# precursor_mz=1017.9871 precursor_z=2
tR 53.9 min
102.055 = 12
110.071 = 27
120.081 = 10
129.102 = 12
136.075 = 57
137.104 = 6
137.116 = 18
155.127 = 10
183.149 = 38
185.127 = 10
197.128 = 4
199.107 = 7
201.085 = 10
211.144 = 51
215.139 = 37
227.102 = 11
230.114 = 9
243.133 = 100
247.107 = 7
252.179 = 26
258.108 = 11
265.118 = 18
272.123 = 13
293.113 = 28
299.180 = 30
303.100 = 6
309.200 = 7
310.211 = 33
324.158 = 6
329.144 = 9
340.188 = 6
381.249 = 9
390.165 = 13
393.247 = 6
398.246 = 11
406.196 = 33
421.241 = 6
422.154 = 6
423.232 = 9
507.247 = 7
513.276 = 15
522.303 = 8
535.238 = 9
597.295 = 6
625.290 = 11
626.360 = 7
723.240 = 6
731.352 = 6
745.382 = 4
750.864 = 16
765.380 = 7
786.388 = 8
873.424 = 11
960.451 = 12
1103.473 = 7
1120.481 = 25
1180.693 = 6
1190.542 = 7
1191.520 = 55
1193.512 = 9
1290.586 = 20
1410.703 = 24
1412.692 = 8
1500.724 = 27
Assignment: IEYEPLVAC(cam)SSC(cam)LDVSGK(+8), almost certain
Modifications: carbamidomethylation on C9, carbamidomethylation on C12 and a heavy SILAC label on K18 | Precursor error: +3.3 ppm | Backbone bonds with an ion: 14 of 17 | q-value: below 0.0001 | Observed mass: 2033.960 Da
Marked peaks:
102.055 = 12 = imm E
110.071 = 27 = unassigned
120.081 = 10 = unassigned
129.102 = 12 = unassigned
136.075 = 57 = imm Y
137.104 = 6 = unassigned
137.116 = 18 = y1-H2O
155.127 = 10 = y1
183.149 = 38 = internal PL-CO
185.127 = 10 = unassigned
197.128 = 4 = unassigned
199.107 = 7 = internal EP-CO
201.085 = 10 = unassigned
211.144 = 51 = internal PL
215.139 = 37 = a2
227.102 = 11 = internal EP
230.114 = 9 = unassigned
243.133 = 100 = b2
247.107 = 7 = unassigned
252.179 = 26 = unassigned
258.108 = 11 = unassigned
265.118 = 18 = internal EY-CO
272.123 = 13 = unassigned
293.113 = 28 = internal EY
299.180 = 30 = y3
303.100 = 6 = unassigned
309.200 = 7 = unassigned
310.211 = 33 = internal PLV
324.158 = 6 = unassigned
329.144 = 9 = unassigned
340.188 = 6 = internal EPL
381.249 = 9 = internal PLVA
390.165 = 13 = internal YEP
393.247 = 6 = unassigned
398.246 = 11 = y4
406.196 = 33 = b3
421.241 = 6 = unassigned
422.154 = 6 = internal EYE
423.232 = 9 = unassigned
507.247 = 7 = a4
513.276 = 15 = y5
522.303 = 8 = unassigned
535.238 = 9 = b4
597.295 = 6 = unassigned
625.290 = 11 = unassigned
626.360 = 7 = y6
723.240 = 6 = unassigned
731.352 = 6 = unassigned
745.382 = 4 = b6
750.864 = 16 = y14++
765.380 = 7 = unassigned
786.388 = 8 = y7
873.424 = 11 = y8
960.451 = 12 = y9
1103.473 = 7 = unassigned
1120.481 = 25 = y10
1180.693 = 6 = unassigned
1190.542 = 7 = unassigned
1191.520 = 55 = y11
1193.512 = 9 = unassigned
1290.586 = 20 = y12
1410.703 = 24 = unassigned
1412.692 = 8 = unassigned
1500.724 = 27 = y14

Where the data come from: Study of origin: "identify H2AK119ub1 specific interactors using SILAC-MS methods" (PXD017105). The sample originates from Homo sapiens. SILAC-labelled 293T nuclear extract; pull-down with biotinylated H2A or H2AK119ub1 mononucleosomes on streptavidin beads; light and heavy eluates combined, in-gel digested; nano-LC-MS/MS on Easy nLC 1000 with Q Exactive. Recorded for this sample: strain: HEK293T; material: nuclear extract pull-down; extract: mononucleosome pull-down, in-gel digest; bait: H2AK119ub1 mononucleosome and unmodified H2A mononucleosome mixed. The peptides result from digestion with trypsin. The peptide ions were fragmented by HCD; the mass spectrometer was Q Exactive.